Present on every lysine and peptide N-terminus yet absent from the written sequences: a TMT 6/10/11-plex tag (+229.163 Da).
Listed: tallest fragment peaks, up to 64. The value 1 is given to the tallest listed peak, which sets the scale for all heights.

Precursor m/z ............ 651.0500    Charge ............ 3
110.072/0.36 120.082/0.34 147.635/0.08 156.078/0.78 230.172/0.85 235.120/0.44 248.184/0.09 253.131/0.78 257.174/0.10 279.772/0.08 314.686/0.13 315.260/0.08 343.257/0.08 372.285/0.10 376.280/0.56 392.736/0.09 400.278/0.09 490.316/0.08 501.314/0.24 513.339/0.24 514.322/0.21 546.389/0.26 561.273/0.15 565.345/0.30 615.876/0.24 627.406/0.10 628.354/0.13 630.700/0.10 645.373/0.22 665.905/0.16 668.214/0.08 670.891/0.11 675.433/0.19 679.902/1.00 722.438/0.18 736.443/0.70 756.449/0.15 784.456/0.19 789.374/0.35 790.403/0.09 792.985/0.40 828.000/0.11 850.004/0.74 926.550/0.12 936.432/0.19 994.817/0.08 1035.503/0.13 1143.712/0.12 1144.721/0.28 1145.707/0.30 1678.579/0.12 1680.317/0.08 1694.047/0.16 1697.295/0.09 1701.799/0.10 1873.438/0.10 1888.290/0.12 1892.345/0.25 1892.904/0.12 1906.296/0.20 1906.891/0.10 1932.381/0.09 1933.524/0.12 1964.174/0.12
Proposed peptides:
#1 LDKWQTQLINPH, probability 99%
Calculated monoisotopic mass: 1950.1093 Da
Explained intensity: 50%
Bond coverage: 9 of 11
Measured neutral mass: 1950.128 Da
What each peak is:
ion	m/z
immonium H	110.072
y1	156.078
cleaved tag	230.172
y2-18	235.120
y2	253.131
a1	315.260
b1	343.257
b4^2	501.314
b5^2	565.345
b6^2	615.876
p-17^3	645.373
b7-18^2	670.891
b7^2	679.902
b8^2	736.443
b9^2	792.985
b10^2	850.004

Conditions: Peptides were produced with trypsin as the protease. Peptides were fragmented with HCD.